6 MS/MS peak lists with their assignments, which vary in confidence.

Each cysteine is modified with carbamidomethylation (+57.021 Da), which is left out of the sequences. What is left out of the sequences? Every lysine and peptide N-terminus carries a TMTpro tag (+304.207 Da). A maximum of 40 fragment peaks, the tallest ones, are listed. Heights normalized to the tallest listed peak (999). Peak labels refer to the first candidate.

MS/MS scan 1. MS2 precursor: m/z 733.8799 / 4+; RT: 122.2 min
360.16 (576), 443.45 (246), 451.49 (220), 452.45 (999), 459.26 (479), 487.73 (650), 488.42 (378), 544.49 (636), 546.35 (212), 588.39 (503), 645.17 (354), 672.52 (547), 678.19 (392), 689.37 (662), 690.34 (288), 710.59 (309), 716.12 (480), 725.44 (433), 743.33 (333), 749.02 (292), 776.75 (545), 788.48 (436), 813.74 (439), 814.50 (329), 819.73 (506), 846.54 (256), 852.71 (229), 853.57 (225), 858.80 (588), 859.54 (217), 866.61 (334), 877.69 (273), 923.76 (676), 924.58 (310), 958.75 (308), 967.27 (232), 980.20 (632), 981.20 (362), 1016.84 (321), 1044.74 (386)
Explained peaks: y3 +GQR = 360.16; y4 +V = 459.26; y5 +E = 588.39; y6 +T = 689.37; y7 +V = 788.48; y8^2 +I = 451.49; y15^2 = 866.61; y16^2 +N = 923.76; y17^2 +L = 980.20; b3 +GAL = 546.35; b6 +N(deam)GQ = 846.54; b16^2 = 967.27; b17^2 +V = 1016.84; y6 isotope = 690.34
Possible sequences: {"GALN(deam)GQGALNSQEEEEVIVTEVGQR": "likely", "GALNGQ(deam)GALNSQEEEEVIVTEVGQR": "long shot"}

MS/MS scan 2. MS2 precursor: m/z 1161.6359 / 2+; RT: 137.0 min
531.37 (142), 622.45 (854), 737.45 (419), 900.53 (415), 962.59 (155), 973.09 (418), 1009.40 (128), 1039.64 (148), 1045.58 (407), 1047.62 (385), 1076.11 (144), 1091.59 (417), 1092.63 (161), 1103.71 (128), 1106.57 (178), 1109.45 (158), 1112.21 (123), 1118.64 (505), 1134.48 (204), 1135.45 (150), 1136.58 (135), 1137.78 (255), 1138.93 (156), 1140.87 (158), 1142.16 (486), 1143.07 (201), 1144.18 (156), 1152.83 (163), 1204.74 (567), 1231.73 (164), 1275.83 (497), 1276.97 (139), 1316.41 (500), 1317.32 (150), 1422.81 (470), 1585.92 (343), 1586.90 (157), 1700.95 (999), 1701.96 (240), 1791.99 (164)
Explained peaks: y3 +GNK = 622.45; y4 +N(deam) = 737.45; y5 +Y = 900.53; y6 +F = 1047.62; y7 +A = 1118.64; y8 +I = 1231.73; y13 = 1791.99; b2 +LI = 531.37; b6 = 962.59; b7 +E = 1091.59; b8 +I = 1204.74; b9 +A = 1275.83; b10 +F = 1422.81; b11 +Y = 1585.92; b12 +N(deam) = 1700.95; precursor-H2O^2 = 1152.83; b7 isotope = 1092.63; b9 isotope = 1276.97; b11 isotope = 1586.90; b12 isotope = 1701.96
Possible sequences: {"LITNSEEIAFYN(deam)GNK": "near certain"}
Theoretical neutral mass: 2321.2400 Da; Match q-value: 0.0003; Stretches of unproven order: L1-I2, T3-E6, G13-K15

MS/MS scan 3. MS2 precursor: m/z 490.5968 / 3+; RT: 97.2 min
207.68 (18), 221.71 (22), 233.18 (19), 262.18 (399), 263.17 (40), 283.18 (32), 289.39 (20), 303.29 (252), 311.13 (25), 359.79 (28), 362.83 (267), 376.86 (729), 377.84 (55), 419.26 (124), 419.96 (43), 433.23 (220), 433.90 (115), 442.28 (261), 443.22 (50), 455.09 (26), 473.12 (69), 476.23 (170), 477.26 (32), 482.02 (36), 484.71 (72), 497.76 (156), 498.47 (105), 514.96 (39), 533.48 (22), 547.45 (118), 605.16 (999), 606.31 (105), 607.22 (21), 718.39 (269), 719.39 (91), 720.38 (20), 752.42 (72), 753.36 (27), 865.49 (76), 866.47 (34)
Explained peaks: y2 +SR = 262.18; y4 +VN(deam) = 476.23; y6 +IE = 718.39; y6^2 = 359.79; y8^2 +YF = 514.96; b1 +H = 442.28; b1^2 = 221.71; b3 +YF = 752.42; b3^2 = 376.86; b5^2 +IE = 497.76; b6^2 +V = 547.45; y5^2 or b2^2 = 303.29; y7^2 or b4^2 = 433.23; b7^2 or y5 = 605.16; b1 isotope = 443.22; y4 isotope = 477.26; y6 isotope = 719.39; b3 isotope = 753.36
Possible sequences: {"HYFIEVN(deam)SR": "very likely"}
Theoretical neutral mass: 1468.7635 Da; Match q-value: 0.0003; Stretches of unproven order: Y2-F3, I4-E5, S8-R9

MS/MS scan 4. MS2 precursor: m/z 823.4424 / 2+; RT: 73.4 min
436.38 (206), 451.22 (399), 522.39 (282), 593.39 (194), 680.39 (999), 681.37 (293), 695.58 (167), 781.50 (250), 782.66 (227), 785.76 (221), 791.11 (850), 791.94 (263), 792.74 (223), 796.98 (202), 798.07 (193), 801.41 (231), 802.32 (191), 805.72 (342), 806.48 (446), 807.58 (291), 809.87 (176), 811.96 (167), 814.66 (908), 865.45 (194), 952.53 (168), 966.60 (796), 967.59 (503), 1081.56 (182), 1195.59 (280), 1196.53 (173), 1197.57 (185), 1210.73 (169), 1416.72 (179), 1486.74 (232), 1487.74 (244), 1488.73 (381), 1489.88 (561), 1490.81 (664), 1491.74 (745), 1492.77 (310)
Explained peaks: y1 +K = 451.22; y2 +A = 522.39; y3 +A = 593.39; y5 +ST = 781.50; y7 +GQ = 966.60; y8 +N(deam) = 1081.56; y9 +E = 1210.73; b1 +M = 436.38; b3 +EN(deam) = 680.39; b5 +GQ = 865.45; b6 +S = 952.53; b9 +TAA = 1195.59; precursor-H2O^2 = 814.66; b3 isotope = 681.37; y7 isotope = 967.59; b9 isotope = 1196.53
Possible sequences: {"MEN(deam)GQSTAAK": "near certain"}
Theoretical neutral mass: 1644.8638 Da; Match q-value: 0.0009; Stretches of unproven order: G4-Q5

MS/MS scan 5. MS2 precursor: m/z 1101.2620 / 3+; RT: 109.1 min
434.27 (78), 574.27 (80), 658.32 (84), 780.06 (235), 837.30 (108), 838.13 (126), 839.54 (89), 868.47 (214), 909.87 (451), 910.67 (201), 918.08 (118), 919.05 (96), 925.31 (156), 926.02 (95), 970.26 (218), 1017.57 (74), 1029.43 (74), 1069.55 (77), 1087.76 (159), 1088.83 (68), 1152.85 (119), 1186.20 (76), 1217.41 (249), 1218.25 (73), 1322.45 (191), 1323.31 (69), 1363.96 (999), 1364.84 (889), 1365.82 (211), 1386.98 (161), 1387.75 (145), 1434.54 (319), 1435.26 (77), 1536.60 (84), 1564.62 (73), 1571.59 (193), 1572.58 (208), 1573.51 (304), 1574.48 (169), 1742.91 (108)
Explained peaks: y5 = 658.32; y7 +PL = 868.47; y10^2 +KEE = 780.06; y11^2 +D = 837.30; y17^2 = 1186.20; y22^2 = 1434.54; b1 +E = 434.27; b7 = 1029.43; b13 = 1742.91; b15^2 +KE = 1152.85; b16^2 +E = 1217.41; b18^2 +PL = 1322.45; b20^2 +PE = 1435.26
Possible sequences: {"EPTQAVVEEQVLDKEEPLPEEQR picked at isotope +1": "very likely"}
Theoretical neutral mass: 3299.7382 Da; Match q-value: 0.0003; Stretches of unproven order: P2-V6, E8-L12, K14-E15, P17-L18, P19-E20, E21-R23

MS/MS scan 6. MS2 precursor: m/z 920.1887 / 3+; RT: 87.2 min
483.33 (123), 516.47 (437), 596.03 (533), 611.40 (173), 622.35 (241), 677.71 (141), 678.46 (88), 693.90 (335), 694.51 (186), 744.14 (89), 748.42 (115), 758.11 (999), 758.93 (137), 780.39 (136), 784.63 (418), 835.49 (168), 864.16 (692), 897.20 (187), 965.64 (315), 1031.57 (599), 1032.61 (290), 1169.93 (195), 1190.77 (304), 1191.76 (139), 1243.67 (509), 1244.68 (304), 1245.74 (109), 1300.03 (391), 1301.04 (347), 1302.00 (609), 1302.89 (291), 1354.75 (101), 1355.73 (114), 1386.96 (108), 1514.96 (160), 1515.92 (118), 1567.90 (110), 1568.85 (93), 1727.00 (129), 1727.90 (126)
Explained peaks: y2 +CK = 611.40; y3 +H = 748.42; y4 +S = 835.49; y6 +PV = 1031.57; y6^2 = 516.47; y8 +PD = 1243.67; y8^2 = 622.35; y11 +PVQ = 1567.90; y11^2 = 784.63; y13^2 +PQ = 897.20; y15^2 +KL = 1169.93; y15^3 = 780.39; b3 +DKL = 965.64; b3^2 = 483.33; b5 +PQ = 1190.77; b5^2 = 596.03; b7 +PV = 1386.96; b7^2 = 693.90; b8 +Q = 1514.96; b8^2 = 758.11; b10 +PD = 1727.00; b10^2 = 864.16; y9-NH3 = 1354.75; y6 isotope = 1032.61; b5 isotope = 1191.76; y8 isotope = 1244.68; b8 isotope = 1515.92; y11 isotope = 1568.85; b10 isotope = 1727.90
Possible sequences: {"DKLPQPVQPDPVSHCK picked at isotope +1": "very likely"}
Theoretical neutral mass: 2756.5465 Da; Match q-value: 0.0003; Stretches of unproven order: K2-L3, P4-Q5, P6-V7, P9-D10, P11-V12, C15-K16

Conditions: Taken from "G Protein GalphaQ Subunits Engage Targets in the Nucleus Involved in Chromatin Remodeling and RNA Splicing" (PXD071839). The sample analysed here came from Homo sapiens. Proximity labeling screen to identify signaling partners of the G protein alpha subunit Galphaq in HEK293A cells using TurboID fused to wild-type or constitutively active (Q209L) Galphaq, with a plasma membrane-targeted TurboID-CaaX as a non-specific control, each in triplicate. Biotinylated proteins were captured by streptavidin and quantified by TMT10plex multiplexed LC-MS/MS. Conditions of this sample: strain: HEK293A; material: cells; extract: streptavidin pulldown of biotinylated proteins; multiplexed conditions: Galphaq(Q209L)-TurboID, Galphaq(wild type)-TurboID, TurboID-CaaX control. Proteolysis: trypsin. The peptide ions were fragmented by CID; the mass spectrometer was Orbitrap Fusion. The fragment scans are low resolution (about ±0.5 m/z).